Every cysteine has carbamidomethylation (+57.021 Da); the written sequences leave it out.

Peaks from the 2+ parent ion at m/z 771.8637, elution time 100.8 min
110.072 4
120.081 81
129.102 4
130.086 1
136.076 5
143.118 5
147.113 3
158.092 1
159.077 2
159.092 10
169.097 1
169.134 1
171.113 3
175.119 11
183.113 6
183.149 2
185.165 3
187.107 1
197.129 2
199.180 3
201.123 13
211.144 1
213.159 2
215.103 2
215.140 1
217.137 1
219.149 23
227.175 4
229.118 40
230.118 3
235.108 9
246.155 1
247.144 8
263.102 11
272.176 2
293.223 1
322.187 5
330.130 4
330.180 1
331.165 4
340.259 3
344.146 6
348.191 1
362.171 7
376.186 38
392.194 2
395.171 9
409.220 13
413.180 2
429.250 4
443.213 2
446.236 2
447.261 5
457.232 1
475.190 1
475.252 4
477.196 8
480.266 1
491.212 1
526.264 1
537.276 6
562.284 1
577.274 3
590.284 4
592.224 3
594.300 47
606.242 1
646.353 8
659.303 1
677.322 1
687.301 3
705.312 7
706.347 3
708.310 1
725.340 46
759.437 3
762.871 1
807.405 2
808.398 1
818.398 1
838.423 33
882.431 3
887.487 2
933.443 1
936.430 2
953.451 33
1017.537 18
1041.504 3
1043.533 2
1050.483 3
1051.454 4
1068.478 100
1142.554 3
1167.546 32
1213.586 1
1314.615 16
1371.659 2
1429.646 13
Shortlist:
1. IDFVDDLMGQSFR | 0.99
Calculated mass: 1541.7184 Da
Precursor mass error: -3.6 ppm
Cleavages seen: 12 of 12
Neutral mass: 1541.713 Da
Specificity: one end was not made by the enzyme
Order not shown by the fragments: none
Assignments:
120.081 F immonium
158.092 y1-NH3
175.119 y1
187.107 internal-VD-CO
201.123 a2
215.103 internal-VD
219.149 internal-FV-CO
229.118 b2
235.108 internal-SF
247.144 internal-FV
263.102 internal-DF
322.187 y2
330.130 internal-VDD
344.146 internal-DDL
348.191 a3
362.171 internal-DFV
376.186 b3
392.194 y3-NH3
409.220 y3
443.213 internal-VDDL
447.261 a4
475.252 b4
477.196 internal-DFVD
537.276 y4
562.284 a5
577.274 y5-NH3
590.284 b5
594.300 y5
687.301 b6-H2O
705.312 b6
708.310 y6-NH3
725.340 y6
818.398 b7
838.423 y7
936.430 y8-NH3
953.451 y8
1051.454 y9-NH3
1068.478 y9
1167.546 y10
1314.615 y11
1429.646 y12

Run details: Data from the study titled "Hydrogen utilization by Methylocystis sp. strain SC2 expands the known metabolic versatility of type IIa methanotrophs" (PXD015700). The biological source of the sample is Methylocystis hydrogenophila. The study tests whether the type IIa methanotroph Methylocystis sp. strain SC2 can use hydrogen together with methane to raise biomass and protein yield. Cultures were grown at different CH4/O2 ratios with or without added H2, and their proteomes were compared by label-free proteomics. The sample: strain: SC2; material: cells. Protein cleavage by trypsin. Mass spectrometer used: Q Exactive.